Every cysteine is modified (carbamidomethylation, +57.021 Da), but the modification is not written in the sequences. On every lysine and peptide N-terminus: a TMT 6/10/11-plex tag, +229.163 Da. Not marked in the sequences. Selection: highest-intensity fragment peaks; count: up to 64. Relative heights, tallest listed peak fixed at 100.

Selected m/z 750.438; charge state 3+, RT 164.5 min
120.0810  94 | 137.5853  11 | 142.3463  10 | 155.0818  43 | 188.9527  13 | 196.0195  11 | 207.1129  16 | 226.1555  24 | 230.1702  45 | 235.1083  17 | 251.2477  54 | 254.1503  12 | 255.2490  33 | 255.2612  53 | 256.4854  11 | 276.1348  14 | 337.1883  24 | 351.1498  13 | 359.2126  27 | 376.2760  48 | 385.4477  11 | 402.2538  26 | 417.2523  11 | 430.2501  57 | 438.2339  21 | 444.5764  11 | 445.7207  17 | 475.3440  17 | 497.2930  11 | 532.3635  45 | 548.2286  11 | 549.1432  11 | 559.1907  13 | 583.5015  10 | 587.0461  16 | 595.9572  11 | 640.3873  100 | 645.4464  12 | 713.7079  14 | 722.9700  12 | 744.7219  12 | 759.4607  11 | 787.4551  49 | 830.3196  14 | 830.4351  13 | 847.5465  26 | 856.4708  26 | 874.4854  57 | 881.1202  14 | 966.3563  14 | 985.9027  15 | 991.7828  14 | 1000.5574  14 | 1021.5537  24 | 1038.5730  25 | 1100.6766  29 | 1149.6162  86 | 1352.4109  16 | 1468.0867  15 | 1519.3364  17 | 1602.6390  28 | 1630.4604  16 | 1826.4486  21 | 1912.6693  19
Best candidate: EAPLFSFQPGVTTLGVK
Posterior probability: 99%
Modified residues: only the fixed ones
Elemental formula: C100[13C]8H171N21[15N]2O28
Monoisotopic mass: 2248.2873 Da
Bonds covered: 12 of 16
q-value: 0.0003
Protein: Bactericidal permeability-increasing protein (A0A3Q2DMG4)
Protein positions: 394-410
Precursor neutral mass: 2248.292 Da
Residues whose order the peaks leave open: P3-L4, P9-V11
Assignments: 376.2760 y1 | 475.3440 y2 | 532.3635 y3 | 645.4464 y4 | 847.5465 y6 | 1100.6766 y9 | 359.2126 b1 | 430.2501 b2 | 640.3873 b4 | 787.4551 b5 | 874.4854 b6 | 1021.5537 b7 | 1149.6162 b8 | 856.4708 b6-H2O | 402.2538 a2 | 759.4607 a5 | 155.0818 internal PG | 207.1129 internal FS-CO | 235.1083 internal FS | 254.1503 internal PGV | 276.1348 internal FQ | 120.0810 imm(F) | 230.1702 cleaved tag

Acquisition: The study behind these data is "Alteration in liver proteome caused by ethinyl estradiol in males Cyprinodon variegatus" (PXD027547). The sample was taken from Cyprinodon variegatus. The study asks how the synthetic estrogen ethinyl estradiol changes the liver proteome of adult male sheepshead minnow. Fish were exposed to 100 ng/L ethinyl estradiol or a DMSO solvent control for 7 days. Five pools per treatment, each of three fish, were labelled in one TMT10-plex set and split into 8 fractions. The proteins were cleaved with trypsin. Instrument for these spectra: LTQ Orbitrap Elite.